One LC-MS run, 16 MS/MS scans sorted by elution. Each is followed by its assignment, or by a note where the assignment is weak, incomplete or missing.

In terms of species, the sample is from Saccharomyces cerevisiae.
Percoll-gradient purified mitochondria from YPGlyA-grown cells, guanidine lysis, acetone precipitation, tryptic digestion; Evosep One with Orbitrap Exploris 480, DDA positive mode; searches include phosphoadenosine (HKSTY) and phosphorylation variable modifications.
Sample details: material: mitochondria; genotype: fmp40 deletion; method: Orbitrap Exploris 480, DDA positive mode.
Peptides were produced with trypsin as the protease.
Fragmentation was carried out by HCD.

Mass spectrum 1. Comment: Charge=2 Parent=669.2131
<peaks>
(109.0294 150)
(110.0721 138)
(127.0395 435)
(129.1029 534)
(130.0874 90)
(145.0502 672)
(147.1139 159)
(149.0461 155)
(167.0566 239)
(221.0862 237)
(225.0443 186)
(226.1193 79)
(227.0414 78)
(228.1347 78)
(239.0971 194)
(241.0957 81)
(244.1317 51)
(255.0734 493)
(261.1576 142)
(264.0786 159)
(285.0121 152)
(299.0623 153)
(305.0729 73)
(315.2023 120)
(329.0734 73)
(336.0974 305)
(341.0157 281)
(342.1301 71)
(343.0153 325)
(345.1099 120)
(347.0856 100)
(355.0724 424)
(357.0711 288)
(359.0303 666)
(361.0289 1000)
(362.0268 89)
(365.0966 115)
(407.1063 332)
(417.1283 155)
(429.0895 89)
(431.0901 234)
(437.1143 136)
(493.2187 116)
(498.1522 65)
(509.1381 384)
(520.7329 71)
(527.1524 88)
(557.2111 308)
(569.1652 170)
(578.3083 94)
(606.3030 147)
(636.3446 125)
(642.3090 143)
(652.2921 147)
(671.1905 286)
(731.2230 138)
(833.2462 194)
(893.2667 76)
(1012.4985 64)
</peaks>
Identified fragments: -
Top hit: no reliable match

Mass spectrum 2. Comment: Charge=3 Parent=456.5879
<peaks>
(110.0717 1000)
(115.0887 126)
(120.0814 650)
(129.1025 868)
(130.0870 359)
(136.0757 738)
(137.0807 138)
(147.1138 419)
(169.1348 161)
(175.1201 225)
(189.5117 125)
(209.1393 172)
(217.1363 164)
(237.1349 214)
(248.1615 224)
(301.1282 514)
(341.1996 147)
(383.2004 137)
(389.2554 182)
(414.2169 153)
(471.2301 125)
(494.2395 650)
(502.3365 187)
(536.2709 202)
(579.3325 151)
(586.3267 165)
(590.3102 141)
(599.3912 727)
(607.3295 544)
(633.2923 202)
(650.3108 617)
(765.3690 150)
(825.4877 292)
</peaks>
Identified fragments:
| m/z | ion |
|---|---|
| 110.0717 | imm. H |
| 136.0757 | imm. Y |
| 599.3912 | y5+ |
| 301.1282 | b2+ |
| 825.4877 | y7+ |
| 175.1201 | y1+ |
| 502.3365 | y4+ |
| 389.2554 | y3+ |
| 137.0807 | imm. Y isotope |
Top hit: YHNKPEPLTLR 95%
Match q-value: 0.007
Protein match: CCA tRNA nucleotidyltransferase, mitochondrial (CCA1, P21269)

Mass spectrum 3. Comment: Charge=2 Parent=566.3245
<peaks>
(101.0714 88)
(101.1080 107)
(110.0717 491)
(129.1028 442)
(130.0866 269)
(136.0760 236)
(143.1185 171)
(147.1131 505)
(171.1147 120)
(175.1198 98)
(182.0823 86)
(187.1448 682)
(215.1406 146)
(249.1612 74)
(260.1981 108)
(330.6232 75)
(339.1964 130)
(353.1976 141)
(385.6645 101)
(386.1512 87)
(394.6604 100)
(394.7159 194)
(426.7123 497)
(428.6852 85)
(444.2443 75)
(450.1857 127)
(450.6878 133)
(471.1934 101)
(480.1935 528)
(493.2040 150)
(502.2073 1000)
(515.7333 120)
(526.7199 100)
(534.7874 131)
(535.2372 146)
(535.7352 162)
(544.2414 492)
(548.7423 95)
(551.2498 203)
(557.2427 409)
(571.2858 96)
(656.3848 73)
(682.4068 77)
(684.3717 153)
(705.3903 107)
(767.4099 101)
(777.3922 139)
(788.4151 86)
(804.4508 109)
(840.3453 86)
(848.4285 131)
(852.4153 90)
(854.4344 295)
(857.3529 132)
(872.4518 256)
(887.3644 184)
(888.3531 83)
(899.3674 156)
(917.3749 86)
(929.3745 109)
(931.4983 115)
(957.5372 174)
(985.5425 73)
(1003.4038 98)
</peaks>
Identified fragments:
| m/z | ion |
|---|---|
| 147.1131 | y1+ |
| 129.1028 | y1-H2O+ |
| 854.4344 | b8-H2O+ |
| 130.0866 | y1-NH3+ |
| 872.4518 | b8+ |
| 957.5372 | a9+ |
| 804.4508 | y7+ |
| 260.1981 | y2+ |
| 101.1080 | a1+ |
| 101.0714 | imm. Q |
| 985.5425 | b9+ |
Top hit: KAQISNETIK 45%

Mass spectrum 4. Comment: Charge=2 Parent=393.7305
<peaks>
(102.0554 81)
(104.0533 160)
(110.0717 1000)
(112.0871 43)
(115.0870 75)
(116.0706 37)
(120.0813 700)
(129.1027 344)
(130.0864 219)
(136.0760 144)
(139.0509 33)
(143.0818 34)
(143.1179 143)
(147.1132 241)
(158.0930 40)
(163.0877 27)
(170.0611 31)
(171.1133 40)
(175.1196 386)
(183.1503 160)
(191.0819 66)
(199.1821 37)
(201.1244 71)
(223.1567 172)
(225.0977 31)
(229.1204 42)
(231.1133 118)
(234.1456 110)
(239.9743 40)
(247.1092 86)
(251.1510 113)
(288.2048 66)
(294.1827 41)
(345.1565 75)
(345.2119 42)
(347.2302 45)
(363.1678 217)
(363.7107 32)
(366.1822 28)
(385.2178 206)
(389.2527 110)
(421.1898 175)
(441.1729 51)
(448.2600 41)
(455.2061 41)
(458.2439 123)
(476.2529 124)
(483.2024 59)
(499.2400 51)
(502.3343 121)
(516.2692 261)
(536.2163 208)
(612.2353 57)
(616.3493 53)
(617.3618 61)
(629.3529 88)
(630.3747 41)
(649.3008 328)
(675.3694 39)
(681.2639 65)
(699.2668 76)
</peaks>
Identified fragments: -
Top hit: no confident match

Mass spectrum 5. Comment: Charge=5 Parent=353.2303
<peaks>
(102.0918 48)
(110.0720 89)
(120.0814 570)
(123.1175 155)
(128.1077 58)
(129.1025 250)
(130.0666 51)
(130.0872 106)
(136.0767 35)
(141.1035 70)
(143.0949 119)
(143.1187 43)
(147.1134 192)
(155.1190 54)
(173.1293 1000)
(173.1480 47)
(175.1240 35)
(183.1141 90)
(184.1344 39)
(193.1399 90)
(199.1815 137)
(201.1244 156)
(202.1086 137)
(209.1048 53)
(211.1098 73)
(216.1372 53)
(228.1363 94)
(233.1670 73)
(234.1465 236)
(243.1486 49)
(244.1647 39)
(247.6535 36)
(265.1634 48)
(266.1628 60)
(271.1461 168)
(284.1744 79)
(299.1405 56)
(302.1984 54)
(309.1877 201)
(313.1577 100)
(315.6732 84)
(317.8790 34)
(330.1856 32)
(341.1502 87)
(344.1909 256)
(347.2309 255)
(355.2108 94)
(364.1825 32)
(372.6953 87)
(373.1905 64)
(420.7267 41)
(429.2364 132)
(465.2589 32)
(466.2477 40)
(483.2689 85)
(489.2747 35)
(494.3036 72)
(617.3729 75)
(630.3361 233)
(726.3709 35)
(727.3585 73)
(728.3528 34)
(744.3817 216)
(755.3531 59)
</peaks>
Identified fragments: -
Top hit: none found

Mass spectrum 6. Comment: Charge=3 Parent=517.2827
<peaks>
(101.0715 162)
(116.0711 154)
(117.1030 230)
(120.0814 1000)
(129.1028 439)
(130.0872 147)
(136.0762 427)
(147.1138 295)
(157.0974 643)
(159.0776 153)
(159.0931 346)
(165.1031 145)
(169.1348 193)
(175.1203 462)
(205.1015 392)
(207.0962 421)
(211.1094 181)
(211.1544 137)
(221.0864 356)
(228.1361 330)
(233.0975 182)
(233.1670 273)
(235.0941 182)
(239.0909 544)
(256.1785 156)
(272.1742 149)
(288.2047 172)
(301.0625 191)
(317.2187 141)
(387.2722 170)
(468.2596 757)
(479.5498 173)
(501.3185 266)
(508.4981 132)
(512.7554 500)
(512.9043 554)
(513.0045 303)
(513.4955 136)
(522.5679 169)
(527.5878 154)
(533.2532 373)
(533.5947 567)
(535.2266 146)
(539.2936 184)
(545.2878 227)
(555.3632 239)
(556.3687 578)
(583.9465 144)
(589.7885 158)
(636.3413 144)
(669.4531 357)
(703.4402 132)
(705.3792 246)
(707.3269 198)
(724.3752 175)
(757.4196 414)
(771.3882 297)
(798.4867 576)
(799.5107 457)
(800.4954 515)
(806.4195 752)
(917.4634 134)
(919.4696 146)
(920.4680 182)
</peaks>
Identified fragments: -
Top hit: not identified

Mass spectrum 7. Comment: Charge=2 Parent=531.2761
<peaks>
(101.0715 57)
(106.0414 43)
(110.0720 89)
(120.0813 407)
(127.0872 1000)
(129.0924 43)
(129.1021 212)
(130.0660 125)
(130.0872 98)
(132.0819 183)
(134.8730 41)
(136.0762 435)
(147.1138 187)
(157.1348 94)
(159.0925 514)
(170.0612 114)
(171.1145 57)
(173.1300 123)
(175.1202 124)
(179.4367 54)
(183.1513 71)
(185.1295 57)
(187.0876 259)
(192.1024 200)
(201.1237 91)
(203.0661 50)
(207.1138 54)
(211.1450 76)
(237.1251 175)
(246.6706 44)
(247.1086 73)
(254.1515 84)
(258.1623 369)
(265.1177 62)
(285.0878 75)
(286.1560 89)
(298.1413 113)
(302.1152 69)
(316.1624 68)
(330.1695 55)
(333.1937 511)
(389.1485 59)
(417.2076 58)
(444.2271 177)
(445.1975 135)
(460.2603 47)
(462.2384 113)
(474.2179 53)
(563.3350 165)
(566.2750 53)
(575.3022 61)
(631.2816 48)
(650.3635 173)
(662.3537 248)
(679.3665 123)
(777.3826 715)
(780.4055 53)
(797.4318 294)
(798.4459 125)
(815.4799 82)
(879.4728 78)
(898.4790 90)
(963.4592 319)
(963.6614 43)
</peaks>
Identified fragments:
| m/z | ion |
|---|---|
| 136.0762 | imm. Y |
| 120.0813 | imm. F |
| 797.4318 | y7+ |
| 237.1251 | a2+ |
| 650.3635 | y6+ |
| 563.3350 | y5+ |
| 175.1202 | y1+ |
| 898.4790 | y8+ |
| 247.1086 | b2-H2O+ |
| 265.1177 | b2+ |
| 780.4055 | y7-NH3+ |
Top hit: YTFSGFIAR 90%
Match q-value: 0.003
Protein match: Membrane-anchored lipid-binding protein LAM6 (LAM6, Q08001)
Likely interfering peptide: VWDSIEWK (2+, m/z 531.77): y1+ 147.1138, b2+ 286.1560, y2+ 333.1937, y3+ 462.2384, y5+ 662.3537, y6+ 777.3826, y7+ 963.4592

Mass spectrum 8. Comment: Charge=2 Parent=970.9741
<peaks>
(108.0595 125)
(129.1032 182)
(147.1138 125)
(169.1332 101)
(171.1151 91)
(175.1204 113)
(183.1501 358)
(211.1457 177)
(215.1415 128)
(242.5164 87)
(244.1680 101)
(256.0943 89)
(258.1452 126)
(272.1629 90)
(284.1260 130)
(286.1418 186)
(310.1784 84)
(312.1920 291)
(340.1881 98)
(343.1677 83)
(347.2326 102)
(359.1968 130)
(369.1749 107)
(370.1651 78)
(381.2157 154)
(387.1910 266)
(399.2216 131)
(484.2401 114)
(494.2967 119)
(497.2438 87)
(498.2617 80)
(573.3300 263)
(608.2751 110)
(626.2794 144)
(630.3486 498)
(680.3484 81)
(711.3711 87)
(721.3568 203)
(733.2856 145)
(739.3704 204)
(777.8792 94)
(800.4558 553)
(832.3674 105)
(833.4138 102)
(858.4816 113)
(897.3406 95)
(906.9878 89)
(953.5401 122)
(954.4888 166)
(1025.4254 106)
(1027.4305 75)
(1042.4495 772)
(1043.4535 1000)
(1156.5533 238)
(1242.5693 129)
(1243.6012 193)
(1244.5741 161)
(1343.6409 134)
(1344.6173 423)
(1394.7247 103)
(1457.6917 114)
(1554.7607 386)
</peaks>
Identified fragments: -
Top hit: no peptide assigned

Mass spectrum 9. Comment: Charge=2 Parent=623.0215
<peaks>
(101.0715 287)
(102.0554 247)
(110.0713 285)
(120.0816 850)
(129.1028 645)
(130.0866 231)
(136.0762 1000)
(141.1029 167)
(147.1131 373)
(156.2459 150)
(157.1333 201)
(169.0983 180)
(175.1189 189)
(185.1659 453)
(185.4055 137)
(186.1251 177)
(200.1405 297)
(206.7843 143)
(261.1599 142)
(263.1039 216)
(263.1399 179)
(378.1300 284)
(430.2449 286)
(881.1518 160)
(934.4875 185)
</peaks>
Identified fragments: -
Top hit: unidentified

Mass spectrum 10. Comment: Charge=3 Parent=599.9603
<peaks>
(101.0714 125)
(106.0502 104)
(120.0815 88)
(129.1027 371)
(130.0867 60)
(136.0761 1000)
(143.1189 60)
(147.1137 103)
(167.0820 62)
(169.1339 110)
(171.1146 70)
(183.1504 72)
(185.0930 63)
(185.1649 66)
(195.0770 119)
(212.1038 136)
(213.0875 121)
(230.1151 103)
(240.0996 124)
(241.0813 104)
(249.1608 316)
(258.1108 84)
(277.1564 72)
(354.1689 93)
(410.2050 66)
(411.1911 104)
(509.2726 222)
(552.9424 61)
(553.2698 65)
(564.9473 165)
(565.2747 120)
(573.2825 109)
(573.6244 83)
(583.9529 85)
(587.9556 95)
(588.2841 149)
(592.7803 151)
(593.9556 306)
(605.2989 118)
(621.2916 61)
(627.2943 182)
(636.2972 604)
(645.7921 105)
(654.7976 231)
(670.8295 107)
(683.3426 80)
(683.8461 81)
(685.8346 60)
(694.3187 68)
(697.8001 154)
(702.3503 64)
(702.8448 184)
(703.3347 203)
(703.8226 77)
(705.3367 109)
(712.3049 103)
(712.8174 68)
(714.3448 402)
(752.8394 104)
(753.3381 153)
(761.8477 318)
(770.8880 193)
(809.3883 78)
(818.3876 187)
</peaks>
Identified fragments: -
Top hit: unknown

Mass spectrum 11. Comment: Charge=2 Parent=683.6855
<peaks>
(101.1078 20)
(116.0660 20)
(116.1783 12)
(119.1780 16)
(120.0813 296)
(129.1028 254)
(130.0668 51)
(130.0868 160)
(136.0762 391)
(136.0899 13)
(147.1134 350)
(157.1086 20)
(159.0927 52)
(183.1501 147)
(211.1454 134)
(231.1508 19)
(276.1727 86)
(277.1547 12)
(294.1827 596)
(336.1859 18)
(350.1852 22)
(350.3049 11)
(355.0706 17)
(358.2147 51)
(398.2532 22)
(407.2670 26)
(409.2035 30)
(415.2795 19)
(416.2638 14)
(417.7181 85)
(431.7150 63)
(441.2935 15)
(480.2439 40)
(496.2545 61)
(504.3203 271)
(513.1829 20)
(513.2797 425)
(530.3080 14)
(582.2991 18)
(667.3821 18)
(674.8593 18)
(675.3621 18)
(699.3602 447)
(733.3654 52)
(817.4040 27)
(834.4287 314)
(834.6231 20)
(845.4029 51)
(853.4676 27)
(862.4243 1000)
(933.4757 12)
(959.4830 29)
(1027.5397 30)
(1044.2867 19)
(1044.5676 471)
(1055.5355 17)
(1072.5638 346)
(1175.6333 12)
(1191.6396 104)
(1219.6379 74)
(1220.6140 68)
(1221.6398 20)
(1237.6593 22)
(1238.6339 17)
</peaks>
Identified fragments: -
Top hit: unassigned

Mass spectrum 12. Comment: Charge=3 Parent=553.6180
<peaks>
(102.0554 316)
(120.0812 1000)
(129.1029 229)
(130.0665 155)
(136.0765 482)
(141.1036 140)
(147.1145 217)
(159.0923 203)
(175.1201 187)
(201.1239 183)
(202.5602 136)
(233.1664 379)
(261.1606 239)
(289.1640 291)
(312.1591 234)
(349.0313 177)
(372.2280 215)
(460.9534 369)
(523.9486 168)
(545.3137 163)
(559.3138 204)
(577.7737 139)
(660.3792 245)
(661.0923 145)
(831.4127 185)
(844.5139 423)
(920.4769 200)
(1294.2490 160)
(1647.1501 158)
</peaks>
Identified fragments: -
Top hit: not identified

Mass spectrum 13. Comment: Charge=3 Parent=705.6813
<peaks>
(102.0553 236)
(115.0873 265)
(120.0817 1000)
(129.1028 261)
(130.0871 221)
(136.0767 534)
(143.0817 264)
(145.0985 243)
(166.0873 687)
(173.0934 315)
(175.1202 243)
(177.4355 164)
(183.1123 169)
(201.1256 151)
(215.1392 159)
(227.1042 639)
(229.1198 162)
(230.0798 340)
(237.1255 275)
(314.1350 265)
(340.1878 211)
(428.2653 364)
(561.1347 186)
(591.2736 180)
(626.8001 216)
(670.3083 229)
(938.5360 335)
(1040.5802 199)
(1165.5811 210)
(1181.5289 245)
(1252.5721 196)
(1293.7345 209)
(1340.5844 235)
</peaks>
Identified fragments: -
Top hit: no peptide assigned

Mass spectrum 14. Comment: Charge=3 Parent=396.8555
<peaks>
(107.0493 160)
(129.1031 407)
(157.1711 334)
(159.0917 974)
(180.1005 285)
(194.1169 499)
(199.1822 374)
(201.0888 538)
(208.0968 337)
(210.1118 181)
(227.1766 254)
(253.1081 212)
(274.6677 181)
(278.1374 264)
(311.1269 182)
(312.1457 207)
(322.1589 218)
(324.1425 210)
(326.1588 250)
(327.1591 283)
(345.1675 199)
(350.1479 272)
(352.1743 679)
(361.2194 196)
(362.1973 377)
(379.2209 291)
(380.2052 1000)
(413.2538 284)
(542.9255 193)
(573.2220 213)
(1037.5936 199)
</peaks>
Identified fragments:
| m/z | ion |
|---|---|
| 159.0917 | imm. W |
| 129.1031 | y1-H2O+ |
| 362.1973 | y3+ |
| 324.1425 | b2+ |
| 312.1457 | y5++ |
Top hit: WHELNM[Oxidation]SQK 35%

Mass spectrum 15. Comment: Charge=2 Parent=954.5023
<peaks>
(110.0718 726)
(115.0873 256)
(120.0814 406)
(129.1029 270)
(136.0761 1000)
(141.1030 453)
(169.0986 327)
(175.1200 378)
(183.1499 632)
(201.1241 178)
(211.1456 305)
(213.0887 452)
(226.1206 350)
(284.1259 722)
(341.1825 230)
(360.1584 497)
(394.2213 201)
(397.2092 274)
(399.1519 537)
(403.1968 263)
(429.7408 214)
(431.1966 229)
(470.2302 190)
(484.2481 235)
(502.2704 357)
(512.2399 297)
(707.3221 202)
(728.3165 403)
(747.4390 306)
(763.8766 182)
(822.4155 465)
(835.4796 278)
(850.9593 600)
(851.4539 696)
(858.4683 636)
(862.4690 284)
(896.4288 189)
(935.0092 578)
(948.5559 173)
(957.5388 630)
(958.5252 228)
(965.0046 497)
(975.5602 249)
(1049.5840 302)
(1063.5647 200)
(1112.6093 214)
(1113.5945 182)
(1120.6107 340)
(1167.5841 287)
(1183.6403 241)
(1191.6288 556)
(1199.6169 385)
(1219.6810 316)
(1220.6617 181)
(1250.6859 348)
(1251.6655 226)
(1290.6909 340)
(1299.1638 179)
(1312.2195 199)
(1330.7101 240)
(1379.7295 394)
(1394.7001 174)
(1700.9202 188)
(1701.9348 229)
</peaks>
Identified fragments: -
Top hit: unassigned

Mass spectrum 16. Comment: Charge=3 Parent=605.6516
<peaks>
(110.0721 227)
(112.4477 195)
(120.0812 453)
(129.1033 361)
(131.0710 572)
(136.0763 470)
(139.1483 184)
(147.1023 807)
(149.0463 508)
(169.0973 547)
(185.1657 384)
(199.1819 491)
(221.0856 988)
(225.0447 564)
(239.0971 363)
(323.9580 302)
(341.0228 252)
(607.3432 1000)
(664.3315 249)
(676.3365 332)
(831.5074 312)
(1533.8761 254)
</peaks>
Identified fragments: -
Top hit: unassigned